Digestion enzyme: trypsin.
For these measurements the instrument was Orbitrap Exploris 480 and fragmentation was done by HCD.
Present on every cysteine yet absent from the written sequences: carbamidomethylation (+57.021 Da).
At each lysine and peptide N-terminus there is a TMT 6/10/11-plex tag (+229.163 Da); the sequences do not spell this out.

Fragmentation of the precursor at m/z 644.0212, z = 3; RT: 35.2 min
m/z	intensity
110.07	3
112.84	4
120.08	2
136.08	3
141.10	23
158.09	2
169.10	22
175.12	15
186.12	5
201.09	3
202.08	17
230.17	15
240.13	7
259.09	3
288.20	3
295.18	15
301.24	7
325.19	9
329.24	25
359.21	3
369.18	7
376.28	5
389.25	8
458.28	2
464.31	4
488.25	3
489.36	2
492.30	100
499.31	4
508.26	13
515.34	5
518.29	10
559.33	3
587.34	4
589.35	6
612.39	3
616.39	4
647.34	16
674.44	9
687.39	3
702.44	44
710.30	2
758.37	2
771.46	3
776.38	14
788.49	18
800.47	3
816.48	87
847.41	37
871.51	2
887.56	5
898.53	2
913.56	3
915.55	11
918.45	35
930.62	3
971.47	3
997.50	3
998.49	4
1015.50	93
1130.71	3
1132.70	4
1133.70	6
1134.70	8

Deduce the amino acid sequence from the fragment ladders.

Precursor m/z = 644.0212, charge = 3+, neutral mass = 1929.042 Da.

Here is the y series, read from the C-terminus and starting from water plus a proton (19.018):
y1 175.12: +156.10 = R
y2 288.20: +113.08 = L/I
y3 389.25: +101.05 = T
y4 518.29: +129.04 = E
y5 647.34: +129.05 = E
y6 776.38: +129.04 = E
y7 847.41: +71.03 = A
y8 918.45: +71.04 = A
y9 1015.50: +97.05 = P
Interval from the last y ion to the full peptide (MH+): 914.55 = a stretch of undetermined residues

From a start of one proton (1.007), the b ions read from the N-terminal end:
b1 329.24: +328.23 = V with the terminal +229.16
b2 492.30: +163.06 = Y
b3 589.35: +97.05 = P
b4 702.44: +113.09 = L/I
b5 816.48: +114.04 = N
b6 915.55: +99.07 = V

The spectrum is assigned to VYPLNVPAAEEETLR, calculated mass 1929.041 Da. The ladders do not distinguish L from I.

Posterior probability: 0.99
Annotation: 175.12 is y1, 288.20 is y2, 389.25 is y3, 518.29 is y4, 647.34 is y5, 776.38 is y6, 847.41 is y7, 918.45 is y8, 1015.50 is y9, 508.26 is y9^2, 329.24 is b1, 492.30 is b2, 589.35 is b3, 702.44 is b4, 816.48 is b5, 915.55 is b6, 158.09 is y1-NH3, 186.12 is y3-H2O^2, 758.37 is y6-H2O, 997.50 is y9-H2O, 998.49 is y9-NH3, 898.53 is b6-NH3, 301.24 is a1, 464.31 is a2, 674.44 is a4, 788.49 is a5, 141.10 is internal PA-CO, 169.10 is internal PA, 201.09 is internal AE, 240.13 is internal PAA, 259.09 is internal EE, 325.19 is internal PLN, 369.18 is internal PAAE, 488.25 is internal YPLN, 136.08 is imm Y, 230.17 is whole tag